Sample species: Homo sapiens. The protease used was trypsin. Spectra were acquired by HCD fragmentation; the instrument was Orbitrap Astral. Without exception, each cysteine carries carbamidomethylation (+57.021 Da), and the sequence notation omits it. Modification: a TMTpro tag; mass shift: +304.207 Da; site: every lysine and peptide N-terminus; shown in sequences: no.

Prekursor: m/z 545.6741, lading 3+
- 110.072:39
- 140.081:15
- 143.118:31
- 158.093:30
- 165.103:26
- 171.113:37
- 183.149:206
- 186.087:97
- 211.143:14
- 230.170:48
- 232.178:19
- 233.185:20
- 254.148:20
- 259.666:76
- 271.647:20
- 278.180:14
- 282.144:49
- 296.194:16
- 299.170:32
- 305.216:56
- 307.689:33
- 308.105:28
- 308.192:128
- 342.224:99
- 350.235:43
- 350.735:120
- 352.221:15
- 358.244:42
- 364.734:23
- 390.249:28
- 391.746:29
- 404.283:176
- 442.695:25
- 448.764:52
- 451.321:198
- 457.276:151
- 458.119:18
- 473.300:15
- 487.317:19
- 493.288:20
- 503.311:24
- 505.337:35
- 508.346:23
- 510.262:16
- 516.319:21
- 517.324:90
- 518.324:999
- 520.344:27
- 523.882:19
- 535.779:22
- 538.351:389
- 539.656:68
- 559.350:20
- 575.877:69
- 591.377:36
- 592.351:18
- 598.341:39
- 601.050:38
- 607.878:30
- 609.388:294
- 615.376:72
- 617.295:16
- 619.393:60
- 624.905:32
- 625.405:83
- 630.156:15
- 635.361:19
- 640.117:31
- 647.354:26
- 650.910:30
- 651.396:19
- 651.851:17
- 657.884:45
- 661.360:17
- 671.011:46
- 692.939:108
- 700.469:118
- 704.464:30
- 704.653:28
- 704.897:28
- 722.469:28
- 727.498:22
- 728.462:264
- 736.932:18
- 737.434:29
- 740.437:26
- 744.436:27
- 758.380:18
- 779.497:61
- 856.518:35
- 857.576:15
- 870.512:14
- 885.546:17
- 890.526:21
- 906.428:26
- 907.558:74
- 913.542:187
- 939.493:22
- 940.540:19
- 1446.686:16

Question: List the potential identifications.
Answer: VNPIQGLASK (0.99)

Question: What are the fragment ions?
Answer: 143.118 [int(GL-CO)], 158.093 [int(QG-CO)], 171.113 [int(GL)], 183.149 [int(PI-CO)], 186.087 [int(QG)], 211.143 [int(PI)], 296.194 [y3-H2O^2], 299.170 [int(IQG)], 305.216 [tag ion], 390.249 [y5^2], 404.283 [b1], 451.321 [y1], 518.324 [b2], 520.344 [y2-H2O], 538.351 [y2], 559.350 [y8^2], 591.377 [y3-H2O], 592.351 [y3-NH3], 598.341 [b3-NH3], 609.388 [y3], 615.376 [b3], 700.469 [a4], 704.464 [y4-H2O], 722.469 [y4], 728.462 [b4], 779.497 [y5], 856.518 [b5], 885.546 [a6], 890.526 [y6-NH3], 907.558 [y6], 913.542 [b6]

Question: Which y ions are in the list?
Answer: y1, y2, y3, y4, y5, y6 and y8.

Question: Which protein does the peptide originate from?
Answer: Cytochrome c oxidase subunit 4 isoform 1, mitochondrial (COX4I1, P13073), residues 150 to 159.